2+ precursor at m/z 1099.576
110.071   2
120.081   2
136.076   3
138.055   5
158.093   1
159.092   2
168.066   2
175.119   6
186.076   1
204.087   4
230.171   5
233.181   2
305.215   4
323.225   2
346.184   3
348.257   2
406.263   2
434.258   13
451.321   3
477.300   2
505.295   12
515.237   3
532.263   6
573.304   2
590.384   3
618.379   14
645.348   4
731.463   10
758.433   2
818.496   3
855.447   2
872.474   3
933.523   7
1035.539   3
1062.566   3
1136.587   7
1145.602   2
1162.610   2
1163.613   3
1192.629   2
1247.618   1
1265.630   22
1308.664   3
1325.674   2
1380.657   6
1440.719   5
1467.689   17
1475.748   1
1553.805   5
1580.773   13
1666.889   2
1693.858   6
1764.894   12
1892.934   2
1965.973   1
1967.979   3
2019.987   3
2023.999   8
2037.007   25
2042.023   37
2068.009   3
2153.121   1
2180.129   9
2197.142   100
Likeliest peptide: [TMTpro]-EALLSDETYNIIWGNR
Chance of being right: 99%
Other contenders: nothing close
Modifications: a TMTpro tag on the N-terminus; Elemental formula: C92[13C]7H153N23[15N]2O31; Share of listed intensity explained: 48%; Backbone bonds with an ion: 14 of 15; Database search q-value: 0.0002; Source protein: Transmembrane protein 68 (Tmem68, D3ZF19); Protein positions: 201-216; Species: Rattus norvegicus; Order not fixed by the main ion series: G14-N15
Peak annotations: immonium Y 136.076, y1-NH3 158.093, immonium W 159.092, y1 175.119, intact tag 305.215, y3 346.184, a1 406.263, b1 434.258, a2 477.300, b2 505.295, y4-NH3 515.237, y4 532.263, a3 590.384, b3 618.379, y5 645.348, b4 731.463, y6 758.433, b5 818.496, y7-NH3 855.447, y7 872.474, b6 933.523, y8 1035.539, b7 1062.566, y9 1136.587, b8-H2O 1145.602, b8 1163.613, y10-H2O 1247.618, y10 1265.630, b9-H2O 1308.664, y11 1380.657, b10 1440.719, y12 1467.689, b11 1553.805, y13 1580.773, b12 1666.889, y14 1693.858, y15 1764.894

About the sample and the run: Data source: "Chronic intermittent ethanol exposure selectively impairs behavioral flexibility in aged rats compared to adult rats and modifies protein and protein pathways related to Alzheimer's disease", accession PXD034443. organism=Rattus norvegicus. Conditions of this sample: material: hippocampus; time: young adult (8 weeks old at start); tmt mix: ethanol gavage and water gavage rats; fraction: 3. Digestion: trypsin. Data acquired on Q Exactive HF.